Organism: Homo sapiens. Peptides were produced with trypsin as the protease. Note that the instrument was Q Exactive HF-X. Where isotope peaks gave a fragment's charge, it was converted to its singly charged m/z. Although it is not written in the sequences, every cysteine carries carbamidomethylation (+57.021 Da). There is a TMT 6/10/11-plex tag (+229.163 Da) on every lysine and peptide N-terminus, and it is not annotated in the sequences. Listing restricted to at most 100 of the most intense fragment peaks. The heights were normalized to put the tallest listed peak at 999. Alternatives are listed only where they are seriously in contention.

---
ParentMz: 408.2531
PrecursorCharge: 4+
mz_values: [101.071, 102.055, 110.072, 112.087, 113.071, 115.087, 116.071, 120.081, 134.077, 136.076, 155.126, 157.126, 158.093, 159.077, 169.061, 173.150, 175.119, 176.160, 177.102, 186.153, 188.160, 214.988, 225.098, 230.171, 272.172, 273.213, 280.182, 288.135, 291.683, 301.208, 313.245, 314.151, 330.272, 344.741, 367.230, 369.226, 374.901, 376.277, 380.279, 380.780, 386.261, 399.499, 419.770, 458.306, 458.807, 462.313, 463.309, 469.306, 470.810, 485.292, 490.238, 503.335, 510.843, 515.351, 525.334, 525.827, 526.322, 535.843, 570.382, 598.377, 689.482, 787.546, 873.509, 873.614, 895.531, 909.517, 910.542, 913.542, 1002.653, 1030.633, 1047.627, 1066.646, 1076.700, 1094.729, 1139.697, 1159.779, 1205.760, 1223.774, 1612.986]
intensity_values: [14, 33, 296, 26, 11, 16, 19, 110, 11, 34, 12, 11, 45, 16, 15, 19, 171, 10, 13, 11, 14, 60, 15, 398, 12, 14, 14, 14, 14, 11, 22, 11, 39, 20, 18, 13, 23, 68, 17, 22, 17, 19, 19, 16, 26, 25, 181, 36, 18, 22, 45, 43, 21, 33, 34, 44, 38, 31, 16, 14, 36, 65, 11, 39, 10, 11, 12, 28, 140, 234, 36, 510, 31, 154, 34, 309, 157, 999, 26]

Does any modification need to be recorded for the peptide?
No, there is none to report.

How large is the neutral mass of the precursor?
Multiplying (m/z − 1.00728) by 4 gives a neutral mass of 1628.983 Da.

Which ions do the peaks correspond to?
y1+ +K at 376.277 | y2+ +S at 463.309 | b2++ +TK at 344.741 | b3+ +V at 787.546 | b4++ +Q at 458.306 | b5+ +D at 1030.633 | y3-H2O++ at 291.683 | imm(Q) at 101.071 | imm(H) at 110.072 | cleaved tag at 230.171

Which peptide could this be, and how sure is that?
TKVQDHSK (high, 99%)

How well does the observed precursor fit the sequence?
A theoretical m/z of 408.2527 puts the error at +0.9 ppm.

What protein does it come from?
Nuclear mitotic apparatus protein 1 (NUMA1, Q14980), residues 1197 to 1204.

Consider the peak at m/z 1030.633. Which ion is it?
m/z: 1030.633 | Ion: b5+ | Description: the first 5 residues (TKVQD), charge 1+

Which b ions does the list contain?
b2, b3, b4 and b5.